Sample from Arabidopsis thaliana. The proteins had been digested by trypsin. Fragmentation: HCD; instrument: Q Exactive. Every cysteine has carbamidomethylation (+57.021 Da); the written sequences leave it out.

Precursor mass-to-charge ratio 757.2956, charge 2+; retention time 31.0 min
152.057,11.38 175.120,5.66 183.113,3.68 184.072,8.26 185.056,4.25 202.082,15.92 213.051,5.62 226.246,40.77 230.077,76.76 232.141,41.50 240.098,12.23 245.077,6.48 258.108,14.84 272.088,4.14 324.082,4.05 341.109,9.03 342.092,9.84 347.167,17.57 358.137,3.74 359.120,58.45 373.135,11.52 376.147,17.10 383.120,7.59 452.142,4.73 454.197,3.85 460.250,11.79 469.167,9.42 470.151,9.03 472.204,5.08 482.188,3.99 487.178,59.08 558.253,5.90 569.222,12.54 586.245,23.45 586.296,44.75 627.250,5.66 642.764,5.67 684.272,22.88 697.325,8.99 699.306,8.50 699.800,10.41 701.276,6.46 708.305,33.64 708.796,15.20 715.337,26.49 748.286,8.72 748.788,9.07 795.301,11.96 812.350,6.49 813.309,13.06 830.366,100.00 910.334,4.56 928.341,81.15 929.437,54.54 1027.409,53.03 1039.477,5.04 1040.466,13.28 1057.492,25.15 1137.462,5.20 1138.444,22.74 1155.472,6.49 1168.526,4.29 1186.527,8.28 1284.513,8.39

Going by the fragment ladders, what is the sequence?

Neutral mass 1512.577 Da (precursor m/z 757.2956, 2+).

y ladder, starting at 19.018 for water plus a proton, read from the C-terminus:
y1 175.120: +156.102 = R
y2 232.141: +57.021 = G
y3 347.167: +115.026 = D
y4 460.250: +113.083 = L/I
y5 627.250: +167.000 = S(+79.97)
y6 684.272: +57.022 = G
y7 813.309: +129.037 = E
y8 928.341: +115.032 = D
y9 1027.409: +99.068 = V
y10 1155.472: +128.063 = Q
y11 1284.513: +129.041 = E
Between the last y ion and the whole peptide (MH+): 229.07 = a gap (could be D + N, in either order)

In the b series, reading runs from the N-terminus and begins at a proton (1.007):
b2 230.077: +229.070 = a gap (could be D + N, in either order)
b3 359.120: +129.043 = E
b4 487.178: +128.058 = Q
b5 586.245: +99.067 = V
b6 701.276: +115.031 = D

Partial sequence: [gap 229.070]EQVDEGS(+79.97)LDGR. I and L are not distinguished.

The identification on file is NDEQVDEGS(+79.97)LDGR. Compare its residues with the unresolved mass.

229.070 Da is ND, whose residues add up to 229.070.
Whole peptide: calculated 1512.573 Da, measured 1512.577.

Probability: 99%
Marked peaks: y1 175.120; y2 232.141; y3 347.167; y4 460.250; y5 627.250; y6 684.272; y7 813.309; y8 928.341; y9 1027.409; y10 1155.472; y11 1284.513; y11²⁺ 642.764; b2 230.077; b3 359.120; b4 487.178; b5 586.245; b6 701.276; y6-H3PO4 586.296; y7-H3PO4 715.337; y7-H2O 795.301; y8-H3PO4 830.366; y8-H2O 910.334; y9-H3PO4 929.437; y10-H3PO4 1057.492; y10-H2O 1137.462; y10-NH3 1138.444; y11-H3PO4 1186.527; b2-NH3 213.051; b3-H2O 341.109; b3-NH3 342.092; b4-H2O 469.167; b4-NH3 470.151; b5-NH3 569.222; a2 202.082; a5 558.253; prec-H3PO4²⁺ 708.305; prec-H2O²⁺ 748.286; prec-NH3²⁺ 748.788; internal-EQ-H2O 240.098; internal-DE 245.077; internal-EQ 258.108; internal-DEQ 373.135; internal-DEQV 472.204